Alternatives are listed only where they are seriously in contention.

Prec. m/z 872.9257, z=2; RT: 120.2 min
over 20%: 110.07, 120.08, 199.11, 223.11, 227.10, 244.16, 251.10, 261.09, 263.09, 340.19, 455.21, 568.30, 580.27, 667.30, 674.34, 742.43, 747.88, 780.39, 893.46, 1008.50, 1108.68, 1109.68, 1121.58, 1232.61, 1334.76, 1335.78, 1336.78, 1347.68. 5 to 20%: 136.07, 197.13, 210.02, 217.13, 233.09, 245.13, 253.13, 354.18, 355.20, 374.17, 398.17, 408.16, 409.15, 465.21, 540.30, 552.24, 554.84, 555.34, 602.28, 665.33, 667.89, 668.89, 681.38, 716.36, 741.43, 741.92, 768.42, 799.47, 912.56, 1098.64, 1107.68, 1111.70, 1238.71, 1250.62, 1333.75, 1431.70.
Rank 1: SYFPELDIISPETHP [firm, 99%]
Modifications: none; Elemental formula: C81H117N17O26; Calculated mass: 1743.8356 Da; Matched intensity: 62%; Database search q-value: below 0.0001; Order taken from the database: S1-Y2, D7-I8, P11-E12, H14-P15
Peak labels: imm(H) 110.07, imm(F) 120.08, imm(Y) 136.07, internal PE-CO 199.11, internal FP-CO 217.13, a2 223.11, internal PE 227.10, internal FP 245.13, b2 251.10, y2 253.13, internal PEL 340.19, y3 354.18, internal FPE 374.17, b3 398.17, internal PELD 455.21, y4-H2O 465.21, internal PELDI 568.30, y5 580.27, y6 667.30, y12^2+ 674.34, internal PELDII 681.38, y13^2+ 747.88, y7 780.39, y9 1008.50, y10 1121.58, y11-H2O 1232.61, y11 1250.62, y12 1347.68

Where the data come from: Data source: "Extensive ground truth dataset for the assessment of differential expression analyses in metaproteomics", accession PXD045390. The proteins were cleaved with trypsin. The mass spectrometer used was Orbitrap Exploris 480, with HCD as the fragmentation method.